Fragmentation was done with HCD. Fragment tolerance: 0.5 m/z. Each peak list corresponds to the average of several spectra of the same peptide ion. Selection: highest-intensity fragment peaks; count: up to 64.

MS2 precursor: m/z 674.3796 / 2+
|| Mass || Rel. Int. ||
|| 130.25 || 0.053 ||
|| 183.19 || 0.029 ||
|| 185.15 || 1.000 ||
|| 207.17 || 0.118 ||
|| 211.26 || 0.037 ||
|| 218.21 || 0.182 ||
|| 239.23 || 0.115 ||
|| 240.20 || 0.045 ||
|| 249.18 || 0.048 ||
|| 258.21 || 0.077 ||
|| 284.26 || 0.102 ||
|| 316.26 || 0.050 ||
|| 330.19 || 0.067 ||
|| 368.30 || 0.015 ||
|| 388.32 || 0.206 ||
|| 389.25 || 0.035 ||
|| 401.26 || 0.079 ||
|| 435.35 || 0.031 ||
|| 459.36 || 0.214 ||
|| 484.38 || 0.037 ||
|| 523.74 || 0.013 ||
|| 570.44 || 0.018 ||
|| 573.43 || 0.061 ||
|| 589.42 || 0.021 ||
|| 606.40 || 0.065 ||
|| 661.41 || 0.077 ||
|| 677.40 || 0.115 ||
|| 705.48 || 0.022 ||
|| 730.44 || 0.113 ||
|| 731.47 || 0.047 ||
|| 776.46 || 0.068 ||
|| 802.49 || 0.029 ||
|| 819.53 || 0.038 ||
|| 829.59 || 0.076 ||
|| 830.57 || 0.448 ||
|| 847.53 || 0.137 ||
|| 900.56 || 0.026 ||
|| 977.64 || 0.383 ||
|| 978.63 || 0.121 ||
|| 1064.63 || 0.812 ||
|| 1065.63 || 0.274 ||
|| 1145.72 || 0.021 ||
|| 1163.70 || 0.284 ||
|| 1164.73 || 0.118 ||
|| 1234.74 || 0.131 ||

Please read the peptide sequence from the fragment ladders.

The precursor appears at m/z 674.3796 with charge 2+; its neutral mass is 1346.745 Da.

y ions, from the C-terminus, starting at water plus a proton (19.018):
y2 218.21: +199.19 = tentatively A + K/Q, order unknown
y4 388.32: +170.11 = tentatively A + V, or G + L/I, order unknown
y5 459.36: +71.04 = A
y 830.57: +371.21 = an unresolved gap
y 977.64: +147.07 = F
y 1064.63: +86.99 = S
y 1163.70: +99.07 = V
y 1234.74: +71.04 = A
Delta mass, final y ion to intact peptide (MH+): 113.01 = L/I

b-ion series, N-terminus onward, starting at 1.007 (a proton):
b2 185.15: +184.14 = tentatively A + L/I, or P + S, order unknown
b3 284.26: +99.11 = V
b 776.46: +492.20 = an unresolved gap

Across the two ladders, b 776.46 to the complement of y 830.57: 258.27 = a mass that would fit E + E
Across the two ladders, b 776.46 to the complement of y 459.36: 112.94 = L/I

Combined: LAVSF<gap 258.27>LA<gap 170.11><gap 199.19>. These steps give only the mass of each gap. I and L are not distinguished.

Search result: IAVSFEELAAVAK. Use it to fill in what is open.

258.27 = EE (calculated 258.085)
170.11 = AV (calculated 170.106)
199.19 = AK (calculated 199.132)
Calculated mass 1346.745 Da; observed 1346.745 Da.

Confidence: secure, 99%
Peak assignments:
y2 218.21
y4 388.32
y5 459.36
y8 830.57
y9 977.64
y10 1064.63
y11 1163.70
y12 1234.74
b2 185.15
b3 284.26
b7 776.46
y1-NH3 130.25
y11-H2O 1145.72
y11-H2O(2+) 573.43
y4 M+1 389.25
y9 M+1 978.63
y10 M+1 1065.63
y11 M+1 1164.73